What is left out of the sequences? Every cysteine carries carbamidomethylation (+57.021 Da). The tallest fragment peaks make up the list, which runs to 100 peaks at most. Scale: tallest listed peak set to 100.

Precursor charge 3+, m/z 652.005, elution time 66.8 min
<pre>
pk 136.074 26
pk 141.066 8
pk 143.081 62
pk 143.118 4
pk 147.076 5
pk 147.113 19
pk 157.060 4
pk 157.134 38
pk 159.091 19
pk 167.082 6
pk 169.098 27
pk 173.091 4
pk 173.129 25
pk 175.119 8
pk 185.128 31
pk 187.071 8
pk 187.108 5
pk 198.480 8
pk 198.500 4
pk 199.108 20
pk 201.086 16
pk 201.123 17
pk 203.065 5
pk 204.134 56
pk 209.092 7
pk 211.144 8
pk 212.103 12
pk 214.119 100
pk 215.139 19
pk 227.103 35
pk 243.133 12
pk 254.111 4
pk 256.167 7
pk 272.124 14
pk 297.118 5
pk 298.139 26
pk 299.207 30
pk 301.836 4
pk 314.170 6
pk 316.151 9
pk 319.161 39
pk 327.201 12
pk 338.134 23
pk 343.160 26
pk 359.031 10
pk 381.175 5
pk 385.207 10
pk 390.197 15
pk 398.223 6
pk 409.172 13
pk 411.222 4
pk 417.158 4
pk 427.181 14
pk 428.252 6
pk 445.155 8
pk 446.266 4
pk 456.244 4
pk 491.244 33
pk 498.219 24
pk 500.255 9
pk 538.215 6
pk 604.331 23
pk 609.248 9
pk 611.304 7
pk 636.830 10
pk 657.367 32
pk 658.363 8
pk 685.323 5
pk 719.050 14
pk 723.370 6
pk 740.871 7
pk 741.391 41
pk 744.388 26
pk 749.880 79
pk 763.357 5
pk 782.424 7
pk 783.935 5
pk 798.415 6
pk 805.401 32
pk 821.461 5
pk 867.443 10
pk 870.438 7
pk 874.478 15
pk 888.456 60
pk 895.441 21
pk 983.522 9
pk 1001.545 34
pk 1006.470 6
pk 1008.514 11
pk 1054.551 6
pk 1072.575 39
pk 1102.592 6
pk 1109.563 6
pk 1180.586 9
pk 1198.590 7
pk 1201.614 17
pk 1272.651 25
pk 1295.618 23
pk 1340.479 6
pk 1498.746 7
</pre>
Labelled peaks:
147.113  y1 +K
204.134  y2 +G
319.161  y3 +N[+0.9840]
390.197  y4 +A
491.244  y5 +T
604.331  y6 +I
741.391  y7 +H
888.456  y8 +F
1001.545  y9 +I
1072.575  y10 +A
1201.614  y11 +E
1272.651  y12 +A
636.830  y12^2
1498.746  y14 +PE
749.880  y14^2
143.081  b2 +AA
214.119  b3 +A
327.201  b4 +I
456.244  b5 +E
187.108  y2-NH3
723.370  y7-H2O
870.438  y8-H2O
983.522  y9-H2O
740.871  y14-H2O^2
805.401  y15-H2O^2
895.441  b18-H2O^2
299.207  a4
428.252  a5
157.134  internal-AI-CO
173.091  internal-TA
185.128  internal-AI
187.071  internal-AN[+0.9840]
199.108  internal-EP-CO
201.086  internal-EA
209.092  internal-EP-H2O
215.139  internal-IT
227.103  internal-EP
243.133  internal-IE
254.111  internal-AEA-H2O
256.167  internal-AAI
272.124  internal-AEA
298.139  internal-PEA
314.170  internal-AIE
385.207  internal-AAIE
411.222  internal-AIEP
427.181  internal-EPEA
498.219  internal-PEAEA
611.304  internal-PEAEAI
Top candidate: AAAIEPEAEAIFHITAN[+0.9840]GK
Assignment confidence: near certain
Other possibilities: none
Molecular formula: C87H136N22O29; Intensity explained: 67%; Residues whose order the peaks leave open: P6-E7

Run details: The sample derives from Sordaria macrospora. Sample conditions: strain: R19027 (wild type); genotype: wild type; genome: PRJNA391581; material: mycelium; time: 7 days; medium: BMM liquid medium; method: trypsin digestion, pH 8. Proteolysis was carried out with trypsin.